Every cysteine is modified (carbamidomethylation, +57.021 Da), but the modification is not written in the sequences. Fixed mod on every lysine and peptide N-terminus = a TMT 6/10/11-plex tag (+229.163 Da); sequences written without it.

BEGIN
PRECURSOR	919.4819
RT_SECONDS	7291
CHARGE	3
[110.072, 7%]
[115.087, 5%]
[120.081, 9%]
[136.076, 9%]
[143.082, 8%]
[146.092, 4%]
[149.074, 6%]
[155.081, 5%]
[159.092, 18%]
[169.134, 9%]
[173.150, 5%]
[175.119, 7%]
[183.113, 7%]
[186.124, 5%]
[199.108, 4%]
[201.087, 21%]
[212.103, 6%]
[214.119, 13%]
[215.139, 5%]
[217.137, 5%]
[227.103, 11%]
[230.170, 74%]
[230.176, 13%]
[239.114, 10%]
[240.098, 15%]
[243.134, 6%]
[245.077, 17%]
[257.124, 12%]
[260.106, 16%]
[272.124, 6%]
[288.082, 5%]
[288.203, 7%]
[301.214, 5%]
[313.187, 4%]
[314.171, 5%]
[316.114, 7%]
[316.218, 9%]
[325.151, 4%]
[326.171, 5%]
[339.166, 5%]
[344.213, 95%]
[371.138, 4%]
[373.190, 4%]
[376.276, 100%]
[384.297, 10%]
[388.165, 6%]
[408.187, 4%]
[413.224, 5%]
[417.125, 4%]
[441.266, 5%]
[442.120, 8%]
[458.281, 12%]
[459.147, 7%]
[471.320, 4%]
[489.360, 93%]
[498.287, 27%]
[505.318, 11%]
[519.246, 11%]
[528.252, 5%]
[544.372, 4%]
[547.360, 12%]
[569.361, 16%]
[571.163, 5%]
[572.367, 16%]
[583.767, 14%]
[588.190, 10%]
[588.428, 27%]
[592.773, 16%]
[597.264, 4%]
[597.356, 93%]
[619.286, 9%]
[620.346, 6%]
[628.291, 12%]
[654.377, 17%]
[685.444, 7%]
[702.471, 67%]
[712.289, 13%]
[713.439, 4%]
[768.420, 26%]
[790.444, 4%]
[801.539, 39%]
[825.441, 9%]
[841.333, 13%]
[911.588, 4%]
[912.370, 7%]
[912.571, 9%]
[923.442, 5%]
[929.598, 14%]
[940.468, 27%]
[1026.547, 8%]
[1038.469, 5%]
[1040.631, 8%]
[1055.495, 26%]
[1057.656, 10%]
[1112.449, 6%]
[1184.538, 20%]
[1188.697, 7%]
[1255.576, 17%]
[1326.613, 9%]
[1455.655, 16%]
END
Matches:
1) NPGVGNGDDEAAELMQQVNVLK | near certain, 99%
Molecular formula: C111[13C]8H196N30[15N]2O40S
Calculated mass: 2755.4216 Da
Precursor error: +0.8 ppm
Matched intensity: 71%
Backbone bonds with an ion: 21 of 21
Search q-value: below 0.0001
Taxon: Homo sapiens
Explained peaks:
  115.087 internal-AA-CO
  143.082 internal-AA
  155.081 internal-PG
  186.124 internal-VN-CO
  201.087 internal-EA
  214.119 internal-VN
  215.139 internal-EL-CO
  230.170 tag ion
  243.134 internal-EL
  245.077 internal-DE
  257.124 internal-QQ
  260.106 internal-MQ
  272.124 internal-EAA
  288.082 internal-GDD
  313.187 internal-VNV
  314.171 internal-AEL
  316.114 internal-DEA
  316.218 a1
  344.213 b1
  373.190 internal-LMQ
  376.276 y1
  388.165 internal-MQQ
  417.125 internal-GDDE
  441.266 b2
  489.360 y2
  498.287 b3
  569.361 a4
  588.428 y3
  597.356 b4
  654.377 b5
  685.444 y4-NH3
  702.471 y4
  768.420 b6
  801.539 y5
  825.441 b7
  912.571 y6-NH3
  923.442 b8-NH3
  929.598 y6
  940.468 b8
  1038.469 b9-NH3
  1040.631 y7-NH3
  1055.495 b9
  1057.656 y7
  1184.538 b10
  1188.697 y8
  1255.576 b11
  1326.613 b12
  1455.655 b13

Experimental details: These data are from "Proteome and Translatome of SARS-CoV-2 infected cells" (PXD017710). The specimen is from Homo sapiens. Sample details: run type: fraction series; material: cells; fraction: 3. The proteins had been digested by trypsin. How were the spectra acquired? On Q Exactive HF, using HCD.